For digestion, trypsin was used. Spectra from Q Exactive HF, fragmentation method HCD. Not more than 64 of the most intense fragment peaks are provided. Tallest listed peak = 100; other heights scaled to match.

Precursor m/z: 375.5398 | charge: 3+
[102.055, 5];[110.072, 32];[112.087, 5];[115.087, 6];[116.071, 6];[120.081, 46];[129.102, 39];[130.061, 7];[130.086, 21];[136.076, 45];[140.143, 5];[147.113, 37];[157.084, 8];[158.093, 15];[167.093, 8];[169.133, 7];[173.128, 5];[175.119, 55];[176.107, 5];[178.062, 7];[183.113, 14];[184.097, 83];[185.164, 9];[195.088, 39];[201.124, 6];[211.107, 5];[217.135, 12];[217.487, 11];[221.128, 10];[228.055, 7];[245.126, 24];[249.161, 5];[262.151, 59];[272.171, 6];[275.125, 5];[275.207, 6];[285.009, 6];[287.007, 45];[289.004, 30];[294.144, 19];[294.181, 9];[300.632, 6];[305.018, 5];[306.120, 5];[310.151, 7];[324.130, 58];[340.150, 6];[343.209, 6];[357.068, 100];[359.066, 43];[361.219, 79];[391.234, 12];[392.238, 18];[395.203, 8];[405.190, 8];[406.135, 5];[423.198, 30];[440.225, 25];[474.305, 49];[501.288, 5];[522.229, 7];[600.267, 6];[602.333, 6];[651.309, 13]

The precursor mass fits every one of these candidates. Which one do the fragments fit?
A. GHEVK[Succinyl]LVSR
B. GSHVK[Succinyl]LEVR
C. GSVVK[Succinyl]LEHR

Pick A, GHEVK[Succinyl]LVSR. b and y ion matches: 8 for A, 1 for B and 1 for C.

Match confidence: 0.99
Annotation: 102.055: Imm-E, 110.072: Imm-H, 112.087: Imm-R-NH3, 158.093: y1-NH3, 167.093: a2, 175.119: y1, 195.088: b2, 245.126: y2-NH3, 262.151: y2, 306.120: b3-H2O, 324.130: b3, 343.209: y3-H2O, 361.219: y3, 392.238: y6-H2O++, 395.203: a4, 405.190: b4-H2O, 423.198: b4, 474.305: y4, 651.309: b5